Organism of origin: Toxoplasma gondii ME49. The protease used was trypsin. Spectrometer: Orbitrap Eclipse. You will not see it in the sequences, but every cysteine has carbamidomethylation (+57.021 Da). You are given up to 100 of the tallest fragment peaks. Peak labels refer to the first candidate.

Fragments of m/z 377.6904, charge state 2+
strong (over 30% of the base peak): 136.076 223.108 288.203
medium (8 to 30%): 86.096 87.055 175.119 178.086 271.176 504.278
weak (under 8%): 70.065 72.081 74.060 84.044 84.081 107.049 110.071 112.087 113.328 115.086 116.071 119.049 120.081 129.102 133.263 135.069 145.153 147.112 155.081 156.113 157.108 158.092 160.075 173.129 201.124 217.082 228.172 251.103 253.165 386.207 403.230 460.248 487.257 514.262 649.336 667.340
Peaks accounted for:
84.044  Q-NH3 immonium
84.081  K-NH3 immonium
129.102  y1-H2O
136.076  Y immonium
147.112  y1
223.108  a2
251.103  b2
487.257  y5-NH3
504.278  y5
649.336  y6-H2O
667.340  y6
Sequence: SYASAQK
Confidence: 0.80
Not ruled out: anything else, 0.20